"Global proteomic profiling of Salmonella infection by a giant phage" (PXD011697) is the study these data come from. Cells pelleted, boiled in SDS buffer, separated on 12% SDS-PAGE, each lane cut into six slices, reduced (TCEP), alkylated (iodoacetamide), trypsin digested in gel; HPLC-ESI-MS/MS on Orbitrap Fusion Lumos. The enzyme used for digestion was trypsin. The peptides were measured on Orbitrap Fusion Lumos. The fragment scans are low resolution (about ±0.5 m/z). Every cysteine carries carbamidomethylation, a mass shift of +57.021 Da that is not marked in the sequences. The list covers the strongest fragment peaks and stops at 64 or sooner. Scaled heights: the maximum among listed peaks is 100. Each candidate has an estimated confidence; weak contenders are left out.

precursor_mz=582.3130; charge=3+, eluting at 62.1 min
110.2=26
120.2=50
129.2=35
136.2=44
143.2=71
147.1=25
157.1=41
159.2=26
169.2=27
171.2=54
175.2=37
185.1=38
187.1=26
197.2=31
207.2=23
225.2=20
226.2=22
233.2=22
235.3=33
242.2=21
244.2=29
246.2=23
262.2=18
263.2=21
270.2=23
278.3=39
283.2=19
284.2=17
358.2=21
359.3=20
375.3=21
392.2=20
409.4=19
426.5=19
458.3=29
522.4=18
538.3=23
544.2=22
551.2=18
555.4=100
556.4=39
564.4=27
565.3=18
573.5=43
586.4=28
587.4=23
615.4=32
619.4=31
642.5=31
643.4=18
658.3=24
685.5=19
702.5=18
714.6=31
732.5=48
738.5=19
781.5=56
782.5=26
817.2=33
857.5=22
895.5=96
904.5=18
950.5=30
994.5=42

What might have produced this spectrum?
1. SPLM[Oxidation]VAVSSGGTSPVLAR	high

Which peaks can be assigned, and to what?
157.1 a2 or y1-H2O, 175.2 y1, 185.1 b2, 246.2 y2, 270.2 a3, 278.3 y5 2+, 359.3 y3, 458.3 y4, 555.4 y5, 556.4 y5 iso1, 615.4 b6, 642.5 y6, 857.5 y9